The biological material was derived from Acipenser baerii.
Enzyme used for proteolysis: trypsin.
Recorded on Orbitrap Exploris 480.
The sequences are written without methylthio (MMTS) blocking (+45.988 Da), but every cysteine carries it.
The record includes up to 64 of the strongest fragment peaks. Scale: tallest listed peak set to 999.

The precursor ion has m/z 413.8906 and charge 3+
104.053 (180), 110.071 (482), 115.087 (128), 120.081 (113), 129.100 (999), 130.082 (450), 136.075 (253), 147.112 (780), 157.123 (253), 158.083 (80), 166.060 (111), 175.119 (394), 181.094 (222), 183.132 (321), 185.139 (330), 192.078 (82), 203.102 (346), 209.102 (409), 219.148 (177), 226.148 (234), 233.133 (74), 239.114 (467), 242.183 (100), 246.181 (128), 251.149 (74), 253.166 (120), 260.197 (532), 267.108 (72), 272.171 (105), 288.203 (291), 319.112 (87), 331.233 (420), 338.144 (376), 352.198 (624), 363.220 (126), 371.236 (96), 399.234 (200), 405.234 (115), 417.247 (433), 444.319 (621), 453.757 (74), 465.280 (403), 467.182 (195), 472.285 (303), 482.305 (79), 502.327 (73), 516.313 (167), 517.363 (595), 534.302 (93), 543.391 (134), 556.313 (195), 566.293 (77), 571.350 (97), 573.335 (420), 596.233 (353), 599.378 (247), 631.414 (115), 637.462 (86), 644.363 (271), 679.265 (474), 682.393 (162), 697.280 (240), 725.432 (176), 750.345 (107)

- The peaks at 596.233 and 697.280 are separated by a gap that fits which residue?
  The spacing comes out at 101.047. That corresponds to threonine (T), residue mass 101.048.

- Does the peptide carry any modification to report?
  No, none.

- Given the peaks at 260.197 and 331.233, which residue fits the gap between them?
  Between the peaks lies a gap of 71.036, matching alanine (A), for which the residue mass is 71.037.

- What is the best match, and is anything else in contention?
  1. AHEEETVLALK - very high

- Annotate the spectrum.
  110.071: immonium H, 147.112: y1, 209.102: b2, 260.197: y2, 331.233: y3, 338.144: b3, 444.319: y4, 467.182: b4, 543.391: y5, 596.233: b5, 679.265: b6-H2O, 697.280: b6

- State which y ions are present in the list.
  y1, y2, y3, y4 and y5.

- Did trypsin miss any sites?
  None were missed.

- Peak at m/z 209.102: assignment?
  Assignment for m/z 209.102: b2, i.e. the first 2 residues (AH), charge 1+.